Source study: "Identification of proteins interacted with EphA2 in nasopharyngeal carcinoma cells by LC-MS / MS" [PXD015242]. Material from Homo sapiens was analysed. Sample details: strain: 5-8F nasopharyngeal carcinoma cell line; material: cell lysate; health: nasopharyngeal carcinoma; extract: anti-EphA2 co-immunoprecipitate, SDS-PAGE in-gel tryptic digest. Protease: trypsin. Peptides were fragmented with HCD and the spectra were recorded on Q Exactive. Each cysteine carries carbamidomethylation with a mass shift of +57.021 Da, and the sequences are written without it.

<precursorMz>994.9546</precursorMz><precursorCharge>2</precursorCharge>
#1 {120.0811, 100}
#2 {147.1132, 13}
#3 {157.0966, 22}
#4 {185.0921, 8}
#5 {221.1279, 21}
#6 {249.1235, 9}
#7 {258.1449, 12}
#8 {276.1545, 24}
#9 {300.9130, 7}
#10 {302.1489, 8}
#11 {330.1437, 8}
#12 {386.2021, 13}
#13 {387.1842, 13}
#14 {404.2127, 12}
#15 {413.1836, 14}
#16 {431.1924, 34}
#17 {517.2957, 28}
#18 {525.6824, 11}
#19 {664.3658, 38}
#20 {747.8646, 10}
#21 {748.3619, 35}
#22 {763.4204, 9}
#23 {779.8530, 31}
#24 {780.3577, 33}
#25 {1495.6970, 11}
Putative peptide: [Gln->pyro-Glu]-QAFTPSSTM[Oxidation]M[Oxidation]EVFLQEK (very high, 99%)
PTMs: cyclisation to pyroglutamate on the N-terminus, oxidation on M9 and oxidation on M10
Formula: C87H133N19O30S2
Calculated monoisotopic mass: 1987.8907 Da
Mass error: +2.0 ppm
Cleavages seen: 8 of 16
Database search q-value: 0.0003
Protein: Ubiquitin-associated protein 2-like (UBAP2L, Q14157)
Measured neutral mass: 1987.895 Da
Residues whose order the peaks leave open: Q1-F3, P5-E11
Annotation:
#1 {120.0811, 100} (imm F)
#2 {147.1132, 13} (y1+)
#3 {157.0966, 22} (PS-CO internal)
#4 {185.0921, 8} (PS internal)
#5 {221.1279, 21} (FT-CO internal)
#6 {249.1235, 9} (FT internal)
#7 {258.1449, 12} (y2-H2O+)
#8 {276.1545, 24} (y2+)
#9 {300.9130, 7} (unknown)
#10 {302.1489, 8} (a3+)
#11 {330.1437, 8} (b3+)
#12 {386.2021, 13} (y3-H2O+)
#13 {387.1842, 13} (y3-NH3+)
#14 {404.2127, 12} (y3+)
#15 {413.1836, 14} (b4-H2O+)
#16 {431.1924, 34} (b4+)
#17 {517.2957, 28} (y4+)
#18 {525.6824, 11} (unknown)
#19 {664.3658, 38} (y5+)
#20 {747.8646, 10} (unknown)
#21 {748.3619, 35} (unknown)
#22 {763.4204, 9} (y6+)
#23 {779.8530, 31} (y13++)
#24 {780.3577, 33} (y13++ isotope)
#25 {1495.6970, 11} (unknown)